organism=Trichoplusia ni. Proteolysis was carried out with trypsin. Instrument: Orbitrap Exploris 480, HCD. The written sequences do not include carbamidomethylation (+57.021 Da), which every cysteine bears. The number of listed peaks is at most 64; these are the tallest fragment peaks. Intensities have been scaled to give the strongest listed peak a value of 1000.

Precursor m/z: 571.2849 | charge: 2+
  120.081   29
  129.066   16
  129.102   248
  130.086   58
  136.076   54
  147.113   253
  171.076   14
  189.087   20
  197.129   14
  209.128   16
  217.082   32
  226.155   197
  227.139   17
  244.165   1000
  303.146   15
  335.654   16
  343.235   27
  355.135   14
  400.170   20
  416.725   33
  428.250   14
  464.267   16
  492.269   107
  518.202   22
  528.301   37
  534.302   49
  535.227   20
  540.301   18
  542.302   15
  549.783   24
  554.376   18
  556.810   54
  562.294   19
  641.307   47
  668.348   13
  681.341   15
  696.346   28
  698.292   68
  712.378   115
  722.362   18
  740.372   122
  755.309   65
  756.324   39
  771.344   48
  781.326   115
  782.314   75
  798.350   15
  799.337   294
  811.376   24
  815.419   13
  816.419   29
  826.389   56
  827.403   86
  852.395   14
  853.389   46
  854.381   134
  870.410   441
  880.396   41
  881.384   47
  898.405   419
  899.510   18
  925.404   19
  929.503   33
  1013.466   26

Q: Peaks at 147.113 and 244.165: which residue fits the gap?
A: Spacing 97.052 -> proline (P), residue mass 97.053.

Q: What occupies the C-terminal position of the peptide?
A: K = lysine.

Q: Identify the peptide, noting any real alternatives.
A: {"[Carbamyl]-DGRYYTVPK": "85%"}

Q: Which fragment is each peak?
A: 129.10 = y1-18, 130.09 = y1-17, 136.08 = imm Y, 147.11 = y1, 197.13 = internal-VP, 226.16 = y2-18, 227.14 = y2-17, 244.17 = y2, 343.24 = y3, 355.14 = b3-17, 400.17 = b6^2+, 492.27 = y8^2+, 518.20 = b4-17, 535.23 = b4, 698.29 = b5, 771.34 = a6, 781.33 = b6-18, 782.31 = b6-17, 799.34 = b6, 870.41 = a7, 880.40 = b7-18, 881.38 = b7-17, 898.41 = b7

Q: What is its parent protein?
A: AT-rich interactive domain-containing protein 4A isoform X2 (LOC113504862, A0A7E5WQX1), residues 214 to 222.

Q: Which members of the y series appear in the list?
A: y1, y2, y3 and y8.

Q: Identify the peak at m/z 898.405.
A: m/z 898.405 = b7; the first 7 residues (DGRYYTV), charge 1+.

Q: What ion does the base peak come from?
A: m/z 244.165, ion y2, the last 2 residues (PK), charge 1+.